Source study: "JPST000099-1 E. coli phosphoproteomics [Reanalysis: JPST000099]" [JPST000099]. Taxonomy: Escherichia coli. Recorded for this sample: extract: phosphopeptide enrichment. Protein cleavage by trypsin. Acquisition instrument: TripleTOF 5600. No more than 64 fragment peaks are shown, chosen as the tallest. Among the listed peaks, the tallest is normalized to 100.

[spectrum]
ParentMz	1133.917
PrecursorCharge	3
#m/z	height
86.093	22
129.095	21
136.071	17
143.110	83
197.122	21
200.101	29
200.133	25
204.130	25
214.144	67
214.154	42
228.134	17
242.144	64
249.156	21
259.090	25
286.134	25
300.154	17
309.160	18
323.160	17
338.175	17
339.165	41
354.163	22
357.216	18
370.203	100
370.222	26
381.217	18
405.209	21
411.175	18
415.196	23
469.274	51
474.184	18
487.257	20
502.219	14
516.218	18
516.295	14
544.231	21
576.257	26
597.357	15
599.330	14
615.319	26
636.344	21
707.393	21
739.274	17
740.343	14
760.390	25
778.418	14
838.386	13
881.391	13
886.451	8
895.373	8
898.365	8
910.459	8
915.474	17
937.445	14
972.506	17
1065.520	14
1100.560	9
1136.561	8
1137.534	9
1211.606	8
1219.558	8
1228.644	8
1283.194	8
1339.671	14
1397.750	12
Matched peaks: 214.154 a2; 370.203 b3; 469.274 b4; 636.344 y6; 760.390 b6; 778.418 y8; 886.451 y18++; 915.474 y9; 972.506 y10; 1100.560 y12; 1211.606 y13-NH3; 1339.671 y14-NH3
Possible peptides: {"(cam)-IAQVQYLVDGLEEIGVVC(cam)QQAGGHAAFVDAGK": "30%", "anything else": "70%"}